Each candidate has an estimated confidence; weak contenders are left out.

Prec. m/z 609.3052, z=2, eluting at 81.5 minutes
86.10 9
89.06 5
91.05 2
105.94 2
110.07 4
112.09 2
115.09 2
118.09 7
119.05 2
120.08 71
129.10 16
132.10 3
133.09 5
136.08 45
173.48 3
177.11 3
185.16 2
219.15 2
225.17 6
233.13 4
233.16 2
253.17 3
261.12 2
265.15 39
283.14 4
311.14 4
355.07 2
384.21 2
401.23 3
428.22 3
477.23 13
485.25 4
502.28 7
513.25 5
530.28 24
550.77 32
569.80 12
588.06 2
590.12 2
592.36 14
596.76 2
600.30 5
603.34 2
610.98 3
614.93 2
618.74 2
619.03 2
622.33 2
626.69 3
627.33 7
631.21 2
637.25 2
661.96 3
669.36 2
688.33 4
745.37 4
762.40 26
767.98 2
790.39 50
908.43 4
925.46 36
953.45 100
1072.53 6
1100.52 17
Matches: {"RLMEPYYFV": 0.99}
Modifications: none
Mass error: +0.6 ppm
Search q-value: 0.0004
Protein match: 116 kDa U5 small nuclear ribonucleoprotein component (EFTUD2, Q15029)
Position in protein: 826-834
Measured neutral mass: 1216.596 Da
Order not fixed by the main ion series: R1-M3
Explained peaks: imm(L/I) 86.10, imm(R-NH3) 112.09, y1 118.09, imm(F) 120.08, imm(Y) 136.08, int PY-CO 233.13, b2-NH3 253.17, int PY 261.12, y2 265.15, int YF-CO 283.14, int YF 311.14, b3-NH3 384.21, b3 401.23, y3 428.22, b7++ 477.23, a4 502.28, b4-NH3 513.25, b4 530.28, b8++ 550.77, precursor-H2O++ 600.30, b5 627.33, y5 688.33, a6 762.40, b6 790.39, a7 925.46, b7 953.45, a8 1072.53, b8 1100.52

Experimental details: Origin (species): Homo sapiens. The sample: run type: fraction series; strain: SK-N-MC expressing HLA-A*02:01; material: cells; health: Ewing sarcoma; treatment: interferon gamma; dose: 100 IU/mL; time: 24 h; extract: HLA class I peptides (bb7.2 immunoprecipitation); fraction: 10. Undigested sample; no protease applied. The measurements used Orbitrap Fusion as the mass spectrometer and HCD for fragmentation.